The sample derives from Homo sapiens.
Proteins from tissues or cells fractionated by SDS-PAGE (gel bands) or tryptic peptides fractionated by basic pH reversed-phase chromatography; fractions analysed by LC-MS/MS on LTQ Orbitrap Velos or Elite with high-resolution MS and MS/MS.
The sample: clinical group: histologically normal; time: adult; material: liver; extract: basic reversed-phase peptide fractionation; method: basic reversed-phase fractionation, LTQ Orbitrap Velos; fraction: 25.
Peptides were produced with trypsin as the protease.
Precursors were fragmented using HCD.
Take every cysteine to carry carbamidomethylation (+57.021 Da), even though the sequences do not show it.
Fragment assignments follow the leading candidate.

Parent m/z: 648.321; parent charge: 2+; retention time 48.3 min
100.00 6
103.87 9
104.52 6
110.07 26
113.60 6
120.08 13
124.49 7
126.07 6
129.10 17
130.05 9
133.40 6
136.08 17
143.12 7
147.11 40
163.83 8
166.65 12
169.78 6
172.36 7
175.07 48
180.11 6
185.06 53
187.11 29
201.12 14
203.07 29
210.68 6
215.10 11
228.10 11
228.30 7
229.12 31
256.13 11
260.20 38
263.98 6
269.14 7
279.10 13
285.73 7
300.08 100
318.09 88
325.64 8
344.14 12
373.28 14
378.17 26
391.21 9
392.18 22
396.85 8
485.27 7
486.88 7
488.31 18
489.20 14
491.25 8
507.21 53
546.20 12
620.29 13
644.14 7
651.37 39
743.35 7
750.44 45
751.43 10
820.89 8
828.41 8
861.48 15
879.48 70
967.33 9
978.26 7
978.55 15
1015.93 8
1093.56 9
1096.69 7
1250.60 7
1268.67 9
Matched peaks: 147.11: y1+ | 260.20: y2+ | 373.28: y3+ | 488.31: y4+ | 651.37: y5+ | 750.44: y6+ | 879.48: y7+ | 978.55: y8+ | 203.07: b2+ | 318.09: b3+ | 546.20: b5+ | 129.10: y1-H2O+ | 185.06: b2-H2O+ | 300.08: b3-H2O+ | 175.07: a2+ | 187.11: internal-DV-CO | 201.12: internal-VE-CO | 215.10: internal-DV | 229.12: internal-VE | 279.10: internal-YN[+0.9840] | 344.14: internal-DVE | 378.17: internal-VYN[+0.9840] | 392.18: internal-EVY | 491.25: internal-VEVY | 507.21: internal-EVYN[+0.9840] | 136.08: immonium Y
Proposed peptide: DSDVEVYN[+0.9840]IIK, probability 0.99
Modifications: deamidation on N8
Molecular formula: C57H90N12O22
Bond coverage: 9 of 10
Taxon: Homo sapiens
Observed mass: 1294.627 Da
Order taken from the database: D1-S2